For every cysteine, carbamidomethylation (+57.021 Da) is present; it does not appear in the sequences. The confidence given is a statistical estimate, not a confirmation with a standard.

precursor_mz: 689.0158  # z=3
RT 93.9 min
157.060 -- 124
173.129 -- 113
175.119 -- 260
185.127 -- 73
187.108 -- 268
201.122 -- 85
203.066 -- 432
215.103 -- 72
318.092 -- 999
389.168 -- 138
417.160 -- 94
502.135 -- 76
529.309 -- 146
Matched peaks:
| m/z | ion |
|---|---|
| 175.119 | y1 |
| 529.309 | y5 |
| 203.066 | b2 |
| 318.092 | b3 |
| 417.160 | b4 |
| 389.168 | a4 |
| 173.129 | internal-SI-28 |
| 185.127 | internal-LA |
| 187.108 | internal-DV-28 |
| 201.122 | internal-SI |
| 215.103 | internal-DV |
Suggested sequence: SDDVLAGFAEFDLRPGSIR
Chance of being right: 90%
Modified residues: none; Formula: C91H141N25O30; Calculated mass: 2064.0276 Da; Mass error: -1.0 ppm; Precursor neutral mass: 2064.026 Da

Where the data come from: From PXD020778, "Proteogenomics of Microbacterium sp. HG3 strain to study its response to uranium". Species: Microbacterium sp. The sample: strain: HG3. Protease for the digest: trypsin. Spectra from Q Exactive HF.